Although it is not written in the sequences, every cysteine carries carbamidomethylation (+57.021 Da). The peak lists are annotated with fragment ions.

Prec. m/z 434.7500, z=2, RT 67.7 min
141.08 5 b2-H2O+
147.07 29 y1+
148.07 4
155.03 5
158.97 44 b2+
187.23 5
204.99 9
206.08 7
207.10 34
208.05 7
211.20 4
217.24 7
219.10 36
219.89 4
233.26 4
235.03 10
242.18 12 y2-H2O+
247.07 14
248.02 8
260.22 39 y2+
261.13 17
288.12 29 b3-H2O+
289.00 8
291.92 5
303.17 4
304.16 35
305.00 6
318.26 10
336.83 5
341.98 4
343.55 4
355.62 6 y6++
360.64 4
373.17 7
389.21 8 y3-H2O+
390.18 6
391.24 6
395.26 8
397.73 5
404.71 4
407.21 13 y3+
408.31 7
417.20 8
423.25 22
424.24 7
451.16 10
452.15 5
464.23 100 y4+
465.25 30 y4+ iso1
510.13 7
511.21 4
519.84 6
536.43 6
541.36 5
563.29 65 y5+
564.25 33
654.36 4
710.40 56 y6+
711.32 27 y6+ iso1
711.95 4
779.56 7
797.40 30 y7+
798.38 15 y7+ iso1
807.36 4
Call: ASFVGFLK [confident]
Molecular formula: C43H65N9O10 | Calculated mass: 867.4854 Da | Bond coverage: 7 of 7 | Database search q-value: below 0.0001 | Source protein: M18 family aminopeptidase (HMPREF0389_00049, D6GR45) | Measured neutral mass: 867.485 Da

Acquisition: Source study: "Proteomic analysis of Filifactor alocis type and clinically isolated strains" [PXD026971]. This sample is of Filifactor alocis origin. Experimental condition: material: cells; medium: fastidious anaerobe agar; time: 3 days; extract: tryptic digest (PreOmics iST). Protease used: trypsin. Precursors were fragmented using HCD; instrument: Orbitrap Fusion. Fragment m/z values are accurate only to about 0.5.